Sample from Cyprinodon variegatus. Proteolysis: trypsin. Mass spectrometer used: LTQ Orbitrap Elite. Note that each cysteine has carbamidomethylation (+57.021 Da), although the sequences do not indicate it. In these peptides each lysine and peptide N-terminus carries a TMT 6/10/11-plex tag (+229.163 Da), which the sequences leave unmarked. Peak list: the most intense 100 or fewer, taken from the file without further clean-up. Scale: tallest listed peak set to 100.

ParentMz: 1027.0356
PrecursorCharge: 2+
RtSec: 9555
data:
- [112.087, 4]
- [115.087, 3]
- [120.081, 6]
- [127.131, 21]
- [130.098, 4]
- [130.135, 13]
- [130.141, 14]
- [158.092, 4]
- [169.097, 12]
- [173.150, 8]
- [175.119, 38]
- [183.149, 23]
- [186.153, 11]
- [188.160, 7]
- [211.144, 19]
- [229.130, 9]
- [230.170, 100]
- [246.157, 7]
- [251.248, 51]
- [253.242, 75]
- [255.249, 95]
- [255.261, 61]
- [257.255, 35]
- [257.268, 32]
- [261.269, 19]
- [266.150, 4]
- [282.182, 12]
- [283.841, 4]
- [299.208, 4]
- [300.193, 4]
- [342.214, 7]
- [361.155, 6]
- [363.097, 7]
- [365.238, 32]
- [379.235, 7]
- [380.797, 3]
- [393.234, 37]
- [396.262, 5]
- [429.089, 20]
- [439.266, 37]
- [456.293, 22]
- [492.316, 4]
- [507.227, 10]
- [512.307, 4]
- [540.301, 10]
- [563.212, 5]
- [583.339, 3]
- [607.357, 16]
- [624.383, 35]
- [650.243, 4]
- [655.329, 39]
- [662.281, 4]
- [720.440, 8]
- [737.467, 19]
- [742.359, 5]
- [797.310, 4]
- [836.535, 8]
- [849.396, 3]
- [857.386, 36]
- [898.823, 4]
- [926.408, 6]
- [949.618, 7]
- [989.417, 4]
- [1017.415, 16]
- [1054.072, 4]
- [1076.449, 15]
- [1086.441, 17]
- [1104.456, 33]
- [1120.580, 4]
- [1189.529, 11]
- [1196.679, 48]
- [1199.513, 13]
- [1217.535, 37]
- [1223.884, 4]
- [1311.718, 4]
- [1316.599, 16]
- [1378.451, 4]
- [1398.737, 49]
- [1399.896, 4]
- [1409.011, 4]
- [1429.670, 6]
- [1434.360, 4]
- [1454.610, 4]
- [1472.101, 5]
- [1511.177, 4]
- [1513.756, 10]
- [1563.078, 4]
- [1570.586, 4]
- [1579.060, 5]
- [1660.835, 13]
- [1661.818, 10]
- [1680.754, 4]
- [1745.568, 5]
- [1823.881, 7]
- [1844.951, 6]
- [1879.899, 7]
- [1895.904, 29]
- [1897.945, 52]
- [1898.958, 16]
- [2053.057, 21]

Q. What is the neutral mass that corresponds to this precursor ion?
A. Mass (neutral) 2052.057 Da, computed as (m/z − 1.00728) × 2.

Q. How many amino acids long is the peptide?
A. It has 16 residues.

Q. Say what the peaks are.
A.
m/z 230.17: whole tag
m/z 1398.74: y13
m/z 1196.68: y11
m/z 655.33: b3
m/z 175.12: y1
m/z 439.27: y4-NH3
m/z 393.23: b1
m/z 1217.54: b8
m/z 857.39: b5
m/z 624.38: y6
m/z 1104.46: b7
m/z 365.24: a1
m/z 183.15: LP-CO internal
m/z 456.29: y4
m/z 2053.06: parent
m/z 127.13: reporter
m/z 211.14: LP internal
m/z 737.47: y7
m/z 1086.44: b7-H2O
m/z 1017.42: b6
m/z 607.36: y6-NH3
m/z 1316.60: b9
m/z 1076.45: a7
m/z 130.14: reporter
m/z 1199.51: b8-H2O
m/z 130.14: reporter
m/z 1660.84: y15
m/z 282.18: LPA internal
m/z 169.10: PA internal
m/z 540.30: b2
m/z 1513.76: y14
m/z 229.13: y2-NH3
m/z 836.54: y8
m/z 720.44: y7-NH3
m/z 949.62: y9
m/z 342.21: y3-NH3
m/z 379.24: LPAP internal
m/z 246.16: y2
m/z 363.10: SDC internal
m/z 361.16: CSL internal
m/z 120.08: F immonium
m/z 742.36: b4
m/z 112.09: R-NH3 immonium
m/z 989.42: a6
m/z 158.09: y1-NH3
m/z 300.19: SLV internal
m/z 512.31: a2
m/z 1311.72: y12
m/z 266.15: PAP internal

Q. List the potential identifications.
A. YFDSDCSLVLPAPLAR
Confidence in the match: 99%

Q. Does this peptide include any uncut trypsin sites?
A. None.

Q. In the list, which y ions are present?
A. y1, y2, y4, y6, y7, y8, y9, y11, y12, y13, y14 and y15.